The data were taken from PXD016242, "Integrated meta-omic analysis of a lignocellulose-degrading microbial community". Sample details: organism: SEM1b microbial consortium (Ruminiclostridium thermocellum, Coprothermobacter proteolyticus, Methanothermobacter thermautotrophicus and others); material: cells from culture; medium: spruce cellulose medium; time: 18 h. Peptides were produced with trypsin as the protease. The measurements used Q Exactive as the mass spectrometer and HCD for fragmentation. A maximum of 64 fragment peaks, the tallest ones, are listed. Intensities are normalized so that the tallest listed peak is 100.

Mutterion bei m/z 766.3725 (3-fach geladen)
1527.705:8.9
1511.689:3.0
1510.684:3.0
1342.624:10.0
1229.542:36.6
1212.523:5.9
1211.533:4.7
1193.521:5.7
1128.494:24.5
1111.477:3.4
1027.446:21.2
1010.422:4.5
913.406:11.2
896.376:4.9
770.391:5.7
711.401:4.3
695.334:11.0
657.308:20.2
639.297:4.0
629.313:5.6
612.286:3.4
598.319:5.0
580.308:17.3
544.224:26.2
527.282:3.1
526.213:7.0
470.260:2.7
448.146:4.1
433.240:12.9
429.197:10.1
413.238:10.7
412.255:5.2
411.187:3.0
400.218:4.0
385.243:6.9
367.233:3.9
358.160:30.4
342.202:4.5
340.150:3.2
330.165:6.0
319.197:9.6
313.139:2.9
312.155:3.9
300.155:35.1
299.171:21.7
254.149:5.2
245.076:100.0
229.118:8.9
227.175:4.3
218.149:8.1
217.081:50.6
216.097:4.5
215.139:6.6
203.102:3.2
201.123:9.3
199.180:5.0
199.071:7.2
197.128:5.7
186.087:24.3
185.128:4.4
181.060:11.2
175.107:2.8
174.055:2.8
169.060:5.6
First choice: DEIADIIGQITTNW[+31.9898]DFNTAK [90%]
Calculated monoisotopic mass: 2296.0859 Da; Explained intensity: 90%; Bond coverage: 16 of 19; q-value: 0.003; Source protein: Periplasmic sugar-binding protein (rbsB, B5Y8T2); Residues: 211-230; Neutral mass: 2296.096 Da
Annotated peaks:
245.076 b2
217.081 a2
1229.542 y10
300.155 IAD internal
358.160 b3
544.224 b5
1128.494 y9
186.087 GQ internal
299.171 IGQ internal
1027.446 y8
657.308 b6
580.308 y5
433.240 y4
913.406 y7
695.334 y6
413.238 IADI internal
429.197 b4
1342.624 y11
319.197 y3
201.123 y2-17
1527.705 y13
229.118 DI internal
218.149 y2
526.213 b5-18
215.139 IT internal
330.165 a3
1212.523 y10-17
197.128 IT-18 internal
770.391 b7
629.313 a6
412.255 IIGQ internal
199.180 II-28 internal
896.376 y7-17
1211.533 y10-18
342.202 DII internal
1010.422 y8-17
216.097 TN internal
185.128 IA internal
227.175 II internal
448.146 NW[+31.9898]D internal
400.218 GQIT internal
639.297 b6-18
1111.477 y9-17
340.150 b3-18
203.102 TT internal
1511.689 y13-17 M+1
411.187 b4-18
1510.684 y13-17
175.107 TT-28 internal